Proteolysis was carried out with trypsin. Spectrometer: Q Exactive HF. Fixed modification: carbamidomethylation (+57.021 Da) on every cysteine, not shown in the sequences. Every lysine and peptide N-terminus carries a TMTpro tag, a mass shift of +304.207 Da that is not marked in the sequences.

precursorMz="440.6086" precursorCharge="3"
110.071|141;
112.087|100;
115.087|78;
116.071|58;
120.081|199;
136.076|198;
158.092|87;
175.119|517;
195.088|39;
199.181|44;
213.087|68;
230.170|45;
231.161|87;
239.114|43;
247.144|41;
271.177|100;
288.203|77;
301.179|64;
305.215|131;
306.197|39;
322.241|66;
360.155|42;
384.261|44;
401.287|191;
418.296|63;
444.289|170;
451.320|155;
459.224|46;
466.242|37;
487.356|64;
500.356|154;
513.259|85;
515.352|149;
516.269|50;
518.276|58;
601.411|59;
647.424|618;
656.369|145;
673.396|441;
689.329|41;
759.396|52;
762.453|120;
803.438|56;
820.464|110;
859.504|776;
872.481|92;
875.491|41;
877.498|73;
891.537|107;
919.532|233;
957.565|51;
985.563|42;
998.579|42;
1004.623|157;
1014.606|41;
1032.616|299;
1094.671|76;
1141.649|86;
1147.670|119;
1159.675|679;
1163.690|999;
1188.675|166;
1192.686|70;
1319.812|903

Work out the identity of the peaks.
112.09: immonium R-NH3 | 120.08: immonium F | 158.09: y1-NH3 | 175.12: y1 | 213.09: int(PD) | 231.16: b1^2 | 247.14: int(FV) | 271.18: y2-NH3 | 288.20: y2 | 305.22: intact tag | 360.16: int(PDF) | 384.26: y3-NH3 | 401.29: y3 | 459.22: int(PDFV) | 500.36: y4 | 647.42: y5 | 656.37: b3-NH3 | 673.40: b3 | 762.45: y6 | 803.44: b4-NH3 | 820.46: b4 | 859.50: y7 | 891.54: a5 | 919.53: b5 | 1004.62: a6 | 1014.61: b6-H2O | 1032.62: b6 | 1319.81: parent

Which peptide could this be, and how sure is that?
RPDFVLIR - almost certain

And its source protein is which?
Synapsin-2 (Syn2, Q63537), residues 180 to 187.

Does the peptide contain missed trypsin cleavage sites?
It has none.